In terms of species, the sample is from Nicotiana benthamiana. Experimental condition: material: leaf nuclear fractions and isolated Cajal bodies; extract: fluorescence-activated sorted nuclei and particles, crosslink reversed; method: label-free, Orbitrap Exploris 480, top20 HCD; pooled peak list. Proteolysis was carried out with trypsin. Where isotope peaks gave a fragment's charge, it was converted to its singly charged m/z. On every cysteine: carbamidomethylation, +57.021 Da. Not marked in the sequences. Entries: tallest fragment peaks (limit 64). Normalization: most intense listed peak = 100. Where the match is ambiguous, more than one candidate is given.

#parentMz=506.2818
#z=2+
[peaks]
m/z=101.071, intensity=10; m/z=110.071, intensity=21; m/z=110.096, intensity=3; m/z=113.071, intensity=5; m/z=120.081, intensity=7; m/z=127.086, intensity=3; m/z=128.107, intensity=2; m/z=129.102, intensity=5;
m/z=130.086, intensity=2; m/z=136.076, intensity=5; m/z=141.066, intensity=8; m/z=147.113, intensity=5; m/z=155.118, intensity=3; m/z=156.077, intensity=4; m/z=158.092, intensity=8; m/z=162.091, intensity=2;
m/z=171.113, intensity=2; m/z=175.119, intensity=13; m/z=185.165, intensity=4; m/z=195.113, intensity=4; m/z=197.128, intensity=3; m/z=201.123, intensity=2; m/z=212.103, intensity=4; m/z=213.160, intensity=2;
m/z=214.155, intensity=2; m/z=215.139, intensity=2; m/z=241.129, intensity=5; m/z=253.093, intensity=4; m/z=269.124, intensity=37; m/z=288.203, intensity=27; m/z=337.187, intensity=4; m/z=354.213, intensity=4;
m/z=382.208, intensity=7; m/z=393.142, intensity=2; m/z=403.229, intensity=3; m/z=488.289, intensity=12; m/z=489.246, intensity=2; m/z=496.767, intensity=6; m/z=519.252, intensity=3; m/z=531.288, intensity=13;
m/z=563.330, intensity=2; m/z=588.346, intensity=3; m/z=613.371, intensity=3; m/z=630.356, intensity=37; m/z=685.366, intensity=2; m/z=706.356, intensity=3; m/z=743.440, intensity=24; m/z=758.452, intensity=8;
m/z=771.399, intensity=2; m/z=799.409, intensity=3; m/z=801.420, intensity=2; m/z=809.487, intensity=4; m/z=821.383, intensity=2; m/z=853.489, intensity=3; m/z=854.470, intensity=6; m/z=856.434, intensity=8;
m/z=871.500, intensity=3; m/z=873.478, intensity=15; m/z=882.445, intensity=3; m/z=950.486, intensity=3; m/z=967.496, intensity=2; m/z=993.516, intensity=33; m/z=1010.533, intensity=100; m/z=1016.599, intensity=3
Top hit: [Delta:H(2)C(2)]-GGQIVQDIR
How sure: fairly high
Modified residues: an acetaldehyde adduct on the N-terminus; Precursor mass error: -1.8 ppm
Peak annotations:
101.071	Q immonium
113.071	a2
141.066	b2
158.092	y1-NH3
175.119	y1
241.129	a3
269.124	b3
288.203	y2
354.213	a4
382.208	b4
403.229	y3
531.288	y4
630.356	y5
706.356	b7-H2O
743.440	y6
853.489	y7-H2O
854.470	y7-NH3
871.500	y7